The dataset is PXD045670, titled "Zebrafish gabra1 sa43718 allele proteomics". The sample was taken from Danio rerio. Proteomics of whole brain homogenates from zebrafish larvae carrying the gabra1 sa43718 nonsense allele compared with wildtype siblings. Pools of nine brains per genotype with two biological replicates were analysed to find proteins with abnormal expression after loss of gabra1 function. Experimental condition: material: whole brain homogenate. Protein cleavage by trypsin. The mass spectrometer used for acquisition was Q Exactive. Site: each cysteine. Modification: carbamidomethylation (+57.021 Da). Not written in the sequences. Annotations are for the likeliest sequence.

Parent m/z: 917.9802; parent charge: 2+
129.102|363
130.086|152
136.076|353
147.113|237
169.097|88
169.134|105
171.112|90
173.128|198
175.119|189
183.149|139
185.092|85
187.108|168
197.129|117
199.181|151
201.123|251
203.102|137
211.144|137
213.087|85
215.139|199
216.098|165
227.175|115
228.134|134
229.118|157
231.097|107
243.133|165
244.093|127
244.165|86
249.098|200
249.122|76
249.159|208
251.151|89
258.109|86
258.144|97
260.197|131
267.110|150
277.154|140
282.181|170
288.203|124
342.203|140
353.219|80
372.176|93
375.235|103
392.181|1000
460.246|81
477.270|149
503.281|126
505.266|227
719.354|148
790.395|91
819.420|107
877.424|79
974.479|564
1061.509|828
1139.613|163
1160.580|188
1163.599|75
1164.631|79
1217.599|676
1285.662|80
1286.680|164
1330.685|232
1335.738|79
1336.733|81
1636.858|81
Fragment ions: 147.113 -> y1; 260.197 -> y2; 503.281 -> y4; 719.354 -> y6; 790.395 -> y7; 877.424 -> y8; 974.479 -> y9; 1061.509 -> y10; 1160.580 -> y11; 1217.599 -> y12; 1330.685 -> y13; 277.154 -> b2; 392.181 -> b3; 505.266 -> b4; 129.102 -> y1-H2O; 130.086 -> y1-NH3; 249.159 -> a2; 477.270 -> a4; 169.097 -> int. VS-H2O; 171.112 -> int. LG; 185.092 -> int. SP; 187.108 -> int. VS; 199.181 -> int. LL-CO; 201.123 -> int. DL-CO; 215.139 -> int. EL-CO; 216.098 -> int. EN-CO; 227.175 -> int. LL; 229.118 -> int. DL; 243.133 -> int. EL; 244.093 -> int. EN; 342.203 -> int. DLL; 136.076 -> Y immonium
Best hit: LYDLLGVSPSASENELK
Probability: 0.85
Runners-up: LYDILGVSPSASENELK [0.15]
Mods: none
Elemental formula: C81H131N19O29
Monoisotopic mass: 1833.9360 Da
Mass error: +5.4 ppm
Cleavages seen: 13 of 16
Neutral mass: 1833.946 Da